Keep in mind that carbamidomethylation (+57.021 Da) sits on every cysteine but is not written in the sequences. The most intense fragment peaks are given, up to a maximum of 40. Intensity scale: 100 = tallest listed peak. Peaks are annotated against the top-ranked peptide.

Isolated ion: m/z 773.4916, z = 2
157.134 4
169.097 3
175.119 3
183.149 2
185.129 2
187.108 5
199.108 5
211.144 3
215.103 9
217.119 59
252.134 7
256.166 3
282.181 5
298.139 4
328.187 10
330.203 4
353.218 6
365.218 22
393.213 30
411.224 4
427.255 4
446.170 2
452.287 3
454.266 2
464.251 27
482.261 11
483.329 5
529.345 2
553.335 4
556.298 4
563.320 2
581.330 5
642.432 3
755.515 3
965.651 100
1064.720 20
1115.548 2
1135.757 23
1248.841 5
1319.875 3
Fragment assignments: 175.119 [y1], 529.345 [y4], 642.432 [y5], 755.515 [y6], 965.651 [y8], 483.329 [y8++], 1064.720 [y9], 1135.757 [y10], 1248.841 [y11], 1319.875 [y12], 298.139 [b3], 411.224 [b4], 482.261 [b5], 581.330 [b6], 393.213 [b4-H2O], 464.251 [b5-H2O], 563.320 [b6-H2O], 199.108 [a2], 454.266 [a5], 553.335 [a6], 157.134 [int. AL-CO], 169.097 [int. PA], 183.149 [int. PL-CO], 185.129 [int. AL], 211.144 [int. PL], 256.166 [int. ALA], 282.181 [int. PAL], 353.218 [int. PALA], 452.287 [int. PALAV]
ID: EPALAVPLLLQIIR, probability 99%
Molecular formula: C73H128N18O18; Monoisotopic mass: 1544.9654 Da; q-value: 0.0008; Source protein: Slr1160 protein (slr1160, P74233); Residues: 147-160; Observed mass: 1544.969 Da; Order not fixed by the main ion series: E1-P2, P7-L8, Q11-I13

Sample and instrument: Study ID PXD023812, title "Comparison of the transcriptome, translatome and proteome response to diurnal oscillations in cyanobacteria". The specimen is from Synechocystis sp. PCC 6803 substr. GT-I. Sample details: strain: PCC 6803 substrain GT-I; material: cells; medium: BG-11; setting: turbidostat photobioreactor, artificial day-night light regime, 7% CO2. Protease for the digest: trypsin. Recorded with HCD fragmentation (instrument: Q Exactive HF).